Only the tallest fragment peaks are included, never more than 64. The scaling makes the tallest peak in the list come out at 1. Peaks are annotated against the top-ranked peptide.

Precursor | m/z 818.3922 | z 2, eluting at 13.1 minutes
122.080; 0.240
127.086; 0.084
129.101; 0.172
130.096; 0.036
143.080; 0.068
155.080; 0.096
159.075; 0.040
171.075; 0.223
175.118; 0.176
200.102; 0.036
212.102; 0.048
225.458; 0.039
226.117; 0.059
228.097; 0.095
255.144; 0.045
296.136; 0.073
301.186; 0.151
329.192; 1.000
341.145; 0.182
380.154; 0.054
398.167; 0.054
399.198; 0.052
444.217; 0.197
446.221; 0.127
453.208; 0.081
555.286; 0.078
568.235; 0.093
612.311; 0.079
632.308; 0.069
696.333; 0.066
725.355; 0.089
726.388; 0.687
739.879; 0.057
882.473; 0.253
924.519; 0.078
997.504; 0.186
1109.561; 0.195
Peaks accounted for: y1 (175.118), y3 (329.192), y4 (444.217), y7 (726.388), y9 (882.473), y10 (997.504), y16^2+ (725.355), b4 (341.145), b5 (398.167), b7 (568.235), y2-17 (255.144), y5-17 (555.286), y6-17 (612.311), b5-18 (380.154), a2 (159.075), internal PG-28 (127.086), internal GP[Oxidation]-28 (143.080), internal PG (155.080), internal GP[Oxidation] (171.075), internal PGG (212.102), internal GGP[Oxidation] (228.097), internal PGGP[Oxidation]GA (453.208)
Interpretation: GEPGGP[Oxidation]GADGVPGKDGPR (medium)

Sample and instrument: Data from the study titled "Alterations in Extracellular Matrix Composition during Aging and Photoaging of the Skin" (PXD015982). organism=Homo sapiens. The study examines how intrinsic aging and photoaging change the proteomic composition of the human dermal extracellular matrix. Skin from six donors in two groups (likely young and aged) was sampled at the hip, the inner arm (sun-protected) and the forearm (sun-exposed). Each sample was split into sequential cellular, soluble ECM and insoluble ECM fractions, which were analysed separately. The sample: material: skin, hip; extract: insoluble ECM fraction (CNBr digest). The enzyme used for digestion was trypsin. Measurements were performed with LTQ Orbitrap Velos as the instrument.